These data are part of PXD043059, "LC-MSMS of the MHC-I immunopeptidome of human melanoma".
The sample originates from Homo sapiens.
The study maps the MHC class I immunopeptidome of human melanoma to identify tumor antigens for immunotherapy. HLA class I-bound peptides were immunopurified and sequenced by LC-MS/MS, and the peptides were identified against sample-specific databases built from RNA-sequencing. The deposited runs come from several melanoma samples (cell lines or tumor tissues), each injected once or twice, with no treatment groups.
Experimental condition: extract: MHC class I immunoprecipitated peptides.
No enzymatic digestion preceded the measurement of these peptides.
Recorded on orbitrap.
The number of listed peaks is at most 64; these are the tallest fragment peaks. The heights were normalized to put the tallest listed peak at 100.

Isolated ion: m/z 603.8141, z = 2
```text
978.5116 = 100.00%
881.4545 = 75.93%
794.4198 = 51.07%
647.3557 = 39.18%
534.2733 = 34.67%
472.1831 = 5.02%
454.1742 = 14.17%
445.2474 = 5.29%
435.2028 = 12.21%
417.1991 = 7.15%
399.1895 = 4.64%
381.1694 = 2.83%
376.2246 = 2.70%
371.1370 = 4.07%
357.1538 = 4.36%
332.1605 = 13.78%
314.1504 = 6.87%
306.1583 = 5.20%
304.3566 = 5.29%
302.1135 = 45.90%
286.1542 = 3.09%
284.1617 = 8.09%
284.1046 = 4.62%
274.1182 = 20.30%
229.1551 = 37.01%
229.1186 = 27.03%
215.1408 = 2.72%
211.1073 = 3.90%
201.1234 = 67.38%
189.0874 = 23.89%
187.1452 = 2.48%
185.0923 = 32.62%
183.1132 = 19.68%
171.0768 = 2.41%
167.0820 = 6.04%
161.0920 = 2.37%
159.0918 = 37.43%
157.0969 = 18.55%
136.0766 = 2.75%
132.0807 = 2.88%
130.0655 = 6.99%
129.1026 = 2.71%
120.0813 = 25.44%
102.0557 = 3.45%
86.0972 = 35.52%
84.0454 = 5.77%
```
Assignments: 306.1583: y_2 +RM, 435.2028: y_3 +E, 534.2733: y_4 +V, 647.3557: y_5 +L, 794.4198: y_6 +F, 881.4545: y_7 +S, 978.5116: y_8 +P, 229.1186: b_2 +EV, 417.1991: y_3-H2O, 211.1073: b_2-H2O, 102.0557: a_1, 201.1234: a_2, 157.0969: int(PS-CO), 167.0820: int(PS-H2O), 185.0923: int(PS), 284.1617: int(VPS), 314.1504: int(PSF-H2O), 332.1605: int(PSF), 445.2474: int(PSFL), 84.0454: immonium E-H2O, 86.0972: immonium L/I, 120.0813: immonium F
Rank 1: EVPSFLVERM
Certainty: near certain
Precursor mass error: +1.8 ppm
Bond coverage: 7 of 9
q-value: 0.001
Neutral mass: 1205.614 Da